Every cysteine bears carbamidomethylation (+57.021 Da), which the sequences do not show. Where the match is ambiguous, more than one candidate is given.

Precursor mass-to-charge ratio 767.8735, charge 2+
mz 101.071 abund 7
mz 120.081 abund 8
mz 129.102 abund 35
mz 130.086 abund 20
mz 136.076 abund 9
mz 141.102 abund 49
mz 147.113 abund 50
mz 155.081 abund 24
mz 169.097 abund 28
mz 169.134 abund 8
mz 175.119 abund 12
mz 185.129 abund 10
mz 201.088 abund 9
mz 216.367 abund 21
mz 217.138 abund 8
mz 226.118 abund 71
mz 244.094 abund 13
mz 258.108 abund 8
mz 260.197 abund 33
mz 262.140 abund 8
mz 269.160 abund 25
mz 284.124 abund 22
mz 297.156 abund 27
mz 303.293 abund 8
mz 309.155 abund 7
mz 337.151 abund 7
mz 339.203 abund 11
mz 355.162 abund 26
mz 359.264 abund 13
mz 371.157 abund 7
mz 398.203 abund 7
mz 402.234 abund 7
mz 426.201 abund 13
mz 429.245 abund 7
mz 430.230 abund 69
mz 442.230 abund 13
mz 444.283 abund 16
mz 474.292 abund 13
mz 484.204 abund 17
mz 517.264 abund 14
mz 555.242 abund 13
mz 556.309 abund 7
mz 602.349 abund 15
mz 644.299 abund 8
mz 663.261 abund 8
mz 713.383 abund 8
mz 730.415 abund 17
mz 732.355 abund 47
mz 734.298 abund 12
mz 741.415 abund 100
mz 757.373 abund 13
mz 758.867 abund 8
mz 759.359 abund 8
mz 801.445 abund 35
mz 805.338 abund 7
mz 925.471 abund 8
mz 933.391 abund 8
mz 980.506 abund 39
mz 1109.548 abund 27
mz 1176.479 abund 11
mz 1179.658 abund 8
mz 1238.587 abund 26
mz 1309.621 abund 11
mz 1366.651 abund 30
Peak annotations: no assignments
Peptide candidates: unassigned

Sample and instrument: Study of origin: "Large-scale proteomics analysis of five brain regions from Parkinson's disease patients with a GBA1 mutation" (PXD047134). Taxonomy: Homo sapiens. Sample conditions: material: brain tissue; clinical group: control. The digest was prepared with trypsin. Spectra were recorded on Q Exactive HF using HCD fragmentation.